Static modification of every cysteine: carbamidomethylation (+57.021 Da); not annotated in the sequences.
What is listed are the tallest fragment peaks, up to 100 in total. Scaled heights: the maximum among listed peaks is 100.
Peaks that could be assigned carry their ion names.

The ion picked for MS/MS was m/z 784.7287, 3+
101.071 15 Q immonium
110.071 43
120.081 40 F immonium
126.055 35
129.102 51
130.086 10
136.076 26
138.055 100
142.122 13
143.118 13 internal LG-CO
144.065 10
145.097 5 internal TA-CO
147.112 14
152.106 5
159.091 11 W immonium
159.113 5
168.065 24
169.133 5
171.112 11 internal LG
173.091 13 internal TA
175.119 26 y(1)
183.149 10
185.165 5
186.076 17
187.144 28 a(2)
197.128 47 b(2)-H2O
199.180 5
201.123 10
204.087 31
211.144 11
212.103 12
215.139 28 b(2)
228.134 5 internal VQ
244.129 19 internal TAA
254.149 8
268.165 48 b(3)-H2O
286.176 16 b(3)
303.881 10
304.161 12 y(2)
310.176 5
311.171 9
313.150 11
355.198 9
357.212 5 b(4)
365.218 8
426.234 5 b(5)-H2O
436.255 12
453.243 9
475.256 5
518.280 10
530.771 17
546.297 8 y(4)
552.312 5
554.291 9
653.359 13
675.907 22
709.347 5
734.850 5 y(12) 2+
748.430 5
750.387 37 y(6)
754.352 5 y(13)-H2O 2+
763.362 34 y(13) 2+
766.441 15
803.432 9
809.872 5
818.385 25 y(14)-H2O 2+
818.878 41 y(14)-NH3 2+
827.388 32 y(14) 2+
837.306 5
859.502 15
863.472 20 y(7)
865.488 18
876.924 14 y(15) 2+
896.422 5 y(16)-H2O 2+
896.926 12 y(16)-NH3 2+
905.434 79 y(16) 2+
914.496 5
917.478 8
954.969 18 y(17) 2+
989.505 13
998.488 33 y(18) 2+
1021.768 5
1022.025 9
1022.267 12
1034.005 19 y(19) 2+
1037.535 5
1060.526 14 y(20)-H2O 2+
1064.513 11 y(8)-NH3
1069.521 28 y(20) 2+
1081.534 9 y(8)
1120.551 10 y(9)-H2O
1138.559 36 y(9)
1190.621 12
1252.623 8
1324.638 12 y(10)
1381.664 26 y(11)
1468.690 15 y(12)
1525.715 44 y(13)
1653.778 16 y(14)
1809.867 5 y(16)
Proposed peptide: LTAASVGVQGSGWGW(diox)LGFNKER
Probability: 0.90
Other possibilities: none found
Calculated mass: 2351.1658 Da; Matched intensity: 56%; Backbone bonds with an ion: 18 of 21; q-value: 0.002; Protein: Superoxide dismutase [Mn], mitochondrial (SOD2, P04179); Location: 135-156; Neutral mass: 2351.164 Da; Order not fixed by the main ion series: L1-T2, G17-F18, N19-K20

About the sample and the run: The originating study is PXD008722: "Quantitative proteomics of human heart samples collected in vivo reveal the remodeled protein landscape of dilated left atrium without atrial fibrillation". The sample was obtained from Homo sapiens. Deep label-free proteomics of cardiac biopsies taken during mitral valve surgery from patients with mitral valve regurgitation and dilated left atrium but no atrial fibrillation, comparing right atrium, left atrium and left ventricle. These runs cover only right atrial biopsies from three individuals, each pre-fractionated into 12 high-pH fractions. Experimental condition: material: right atrium biopsy; clinical group: mitral valve regurgitation; fraction: 6. Peptides were produced with trypsin as the protease. Fragmentation: HCD; instrument: Q Exactive.